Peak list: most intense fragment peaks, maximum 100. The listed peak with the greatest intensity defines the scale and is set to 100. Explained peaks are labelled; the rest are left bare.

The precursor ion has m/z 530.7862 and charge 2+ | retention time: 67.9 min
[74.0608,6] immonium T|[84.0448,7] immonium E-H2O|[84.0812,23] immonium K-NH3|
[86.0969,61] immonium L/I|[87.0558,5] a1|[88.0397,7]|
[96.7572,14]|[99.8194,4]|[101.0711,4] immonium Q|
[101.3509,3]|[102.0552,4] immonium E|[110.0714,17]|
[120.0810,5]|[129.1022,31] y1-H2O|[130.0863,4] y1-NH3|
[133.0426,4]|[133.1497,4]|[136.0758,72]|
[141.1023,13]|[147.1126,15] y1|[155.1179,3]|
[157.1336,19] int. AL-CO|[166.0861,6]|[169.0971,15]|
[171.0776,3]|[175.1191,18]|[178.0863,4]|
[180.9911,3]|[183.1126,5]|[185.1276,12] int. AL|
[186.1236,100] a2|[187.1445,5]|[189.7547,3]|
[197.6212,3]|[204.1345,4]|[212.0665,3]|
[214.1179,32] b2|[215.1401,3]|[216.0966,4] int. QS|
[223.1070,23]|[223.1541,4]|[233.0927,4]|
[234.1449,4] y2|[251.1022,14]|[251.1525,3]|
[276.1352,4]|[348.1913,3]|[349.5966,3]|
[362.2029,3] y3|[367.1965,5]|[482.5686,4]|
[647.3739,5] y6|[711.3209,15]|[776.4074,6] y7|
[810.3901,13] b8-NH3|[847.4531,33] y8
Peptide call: NVAETALQSK
Est. probability: 0.99
Competing matches: none found
Modifications: none; Chemical formula: C44H77N13O17; Mass error: +1.7 ppm; Share of listed intensity explained: 56%; Bonds covered: 6 of 9; Source protein: Uncharacterized protein (TRIADDRAFT_25019, B3RXU7); Residues: 127-136; Order not shown by the fragments: N1-V2, T5-L7

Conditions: Sampled organism(s): Trichoplax sp. H2. Sample details: material: whole animals. Protease for the digest: trypsin. The mass spectrometer used was Q Exactive, with HCD as the fragmentation method.